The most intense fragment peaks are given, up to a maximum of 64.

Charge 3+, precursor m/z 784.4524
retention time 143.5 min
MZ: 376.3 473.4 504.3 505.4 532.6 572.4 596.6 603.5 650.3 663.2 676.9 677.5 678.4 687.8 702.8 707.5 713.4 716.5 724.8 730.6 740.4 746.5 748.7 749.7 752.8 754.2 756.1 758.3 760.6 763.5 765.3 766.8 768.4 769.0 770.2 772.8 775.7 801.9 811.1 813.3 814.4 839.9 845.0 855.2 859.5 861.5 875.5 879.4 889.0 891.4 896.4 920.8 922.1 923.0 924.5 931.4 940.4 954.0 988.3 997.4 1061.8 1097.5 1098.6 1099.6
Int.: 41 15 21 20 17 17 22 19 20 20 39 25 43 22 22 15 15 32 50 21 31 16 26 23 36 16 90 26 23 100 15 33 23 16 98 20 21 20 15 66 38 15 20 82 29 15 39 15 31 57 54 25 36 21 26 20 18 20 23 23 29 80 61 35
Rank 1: [+229.1629]-EAYLK[+229.1629]EC[+57.0215]WPLVQK[+229.1629]
Confidence: 99%
Modifications: a TMT 6/10/11-plex tag on the N-terminus, a TMT 6/10/11-plex tag on K5, carbamidomethylation on C7 and a TMT 6/10/11-plex tag on K13; Precursor error: +1.1 ppm; Backbone bonds with an ion: 8 of 12; Protein: KRR1 small subunit processome component homolog (KRR1, Q13601)
Explained peaks:
376.3 → y1
504.3 → y2
532.6 → b5²⁺
603.5 → y3
676.9 → b7²⁺
716.5 → y4
770.2 → b8²⁺
924.5 → b11²⁺
997.4 → y12²⁺

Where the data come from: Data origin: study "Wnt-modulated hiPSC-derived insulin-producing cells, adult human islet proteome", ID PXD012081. The specimen is from Homo sapiens. Conditions of this sample: run type: fraction series; material: hiPSC-derived pancreatic endocrine cells and adult pancreatic islets (mixed in TMT pool); extract: basic pH reversed-phase peptide fraction. Proteins were digested with trypsin. Instrument: Orbitrap Fusion, CID. Fragments were measured at unit resolution, so match them within 0.5 m/z.